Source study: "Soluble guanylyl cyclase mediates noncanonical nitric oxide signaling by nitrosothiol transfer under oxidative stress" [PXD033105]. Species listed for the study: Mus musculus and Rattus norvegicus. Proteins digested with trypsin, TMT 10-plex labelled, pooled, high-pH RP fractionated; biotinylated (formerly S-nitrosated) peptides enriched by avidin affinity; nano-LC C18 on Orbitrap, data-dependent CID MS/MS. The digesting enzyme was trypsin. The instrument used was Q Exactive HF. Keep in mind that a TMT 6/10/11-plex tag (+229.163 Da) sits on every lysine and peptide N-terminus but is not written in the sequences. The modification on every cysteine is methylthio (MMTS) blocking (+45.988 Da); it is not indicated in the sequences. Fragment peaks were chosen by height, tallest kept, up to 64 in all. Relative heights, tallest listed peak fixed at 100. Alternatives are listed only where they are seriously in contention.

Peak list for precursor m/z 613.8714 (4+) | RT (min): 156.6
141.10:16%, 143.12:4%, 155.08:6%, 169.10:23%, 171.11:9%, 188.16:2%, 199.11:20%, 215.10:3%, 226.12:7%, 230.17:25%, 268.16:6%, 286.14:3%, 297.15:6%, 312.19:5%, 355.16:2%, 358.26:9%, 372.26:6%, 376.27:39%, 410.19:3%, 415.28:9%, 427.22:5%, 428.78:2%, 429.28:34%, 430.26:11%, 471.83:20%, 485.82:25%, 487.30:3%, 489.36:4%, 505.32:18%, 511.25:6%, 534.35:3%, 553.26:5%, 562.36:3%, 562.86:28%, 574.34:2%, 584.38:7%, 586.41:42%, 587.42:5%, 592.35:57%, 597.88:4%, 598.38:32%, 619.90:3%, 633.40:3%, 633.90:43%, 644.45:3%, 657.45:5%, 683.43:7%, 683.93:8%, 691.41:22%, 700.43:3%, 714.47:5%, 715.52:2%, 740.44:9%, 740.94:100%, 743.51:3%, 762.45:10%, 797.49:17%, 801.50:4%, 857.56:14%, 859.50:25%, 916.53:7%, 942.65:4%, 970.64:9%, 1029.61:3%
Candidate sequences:
- KGVNLPGAAVDLPAVSEK | very high, 99%
Modified residues: only the fixed ones
Molecular formula: C102[13C]12H193N24[15N]3O31
Calculated mass: 2451.4669 Da
Error: -4.3 ppm
Matched intensity: 79%
Bonds covered: 17 of 17
Neutral mass: 2451.456 Da
Order not fixed by the main ion series: none
Fragment ions: int PA-CO (141.10), int AV-CO (143.12), int PG (155.08), int PA (169.10), int AV (171.11), int VD (215.10), int PGA (226.12), whole tag (230.17), int LPG (268.16), int AVD (286.14), int PGAA (297.15), y(1)-H2O (358.26), b(3)++ (372.26), y(1) (376.27), b(4)++ (429.28), y(6)++ (430.26), b(5)++ (485.82), y(2)-H2O (487.30), y(2) (505.32), int PGAAVD (511.25), b(6)++ (534.35), b(7)++ (562.86), y(3)-H2O (574.34), b(1) (587.42), y(3) (592.35), b(8)++ (598.38), b(9)++ (633.90), b(2) (644.45), b(10)++ (683.43), b(10)++ isotope (683.93), y(4) (691.41), a(3) (715.52), b(11)++ (740.94), b(3) (743.51), y(5) (762.45), b(12)++ (797.49), b(4) (857.56), y(6) (859.50), a(5) (942.65), b(5) (970.64)